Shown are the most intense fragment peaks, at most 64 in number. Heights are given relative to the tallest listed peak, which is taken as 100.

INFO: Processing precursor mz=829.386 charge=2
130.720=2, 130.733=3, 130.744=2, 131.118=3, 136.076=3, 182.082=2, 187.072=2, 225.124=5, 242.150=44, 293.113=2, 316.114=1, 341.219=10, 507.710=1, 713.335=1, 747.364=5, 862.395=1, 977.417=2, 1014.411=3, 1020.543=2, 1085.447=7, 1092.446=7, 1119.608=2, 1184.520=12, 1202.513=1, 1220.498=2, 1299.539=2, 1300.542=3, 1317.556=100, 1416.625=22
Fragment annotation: 747.36 [y7+], 862.40 [y8+ +D], 977.42 [y9+ +D], 1092.45 [y10+ +D], 1220.50 [y11+ +Q], 1317.56 [y12+ +P], 1416.63 [y13+ +V], 242.15 [b2+ +IQ], 341.22 [b3+ +V], 713.34 [b13++], 1299.54 [y12-H2O+], 1300.54 [y12-NH3+], 225.12 [b2-NH3+], 187.07 [internal DA]
Best hit: IQVPQDDDARTDAVD
Confidence in the match: 0.99
Mods: none; Chemical formula: C67H108N20O29; Calculated monoisotopic mass: 1656.7591 Da; Explained intensity: 82%; Bond coverage: 8 of 14; Protein match: Staphylococcal nuclease domain-containing protein 1 (SND1, Q7KZF4); Protein positions: 801-815; Protein's organism: Homo sapiens; Neutral mass: 1656.757 Da

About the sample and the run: The sample is from Homo sapiens. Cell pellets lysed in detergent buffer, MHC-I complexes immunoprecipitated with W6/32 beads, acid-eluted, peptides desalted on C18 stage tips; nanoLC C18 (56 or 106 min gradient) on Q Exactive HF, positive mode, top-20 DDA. Sample conditions: strain: Fibro-iPSC; material: cells; treatment: untreated; extract: MHC class I immunoprecipitation (W6/32). The peptides under study were measured in the absence of a protease digestion step. The instrument in this experiment was Q Exactive HF.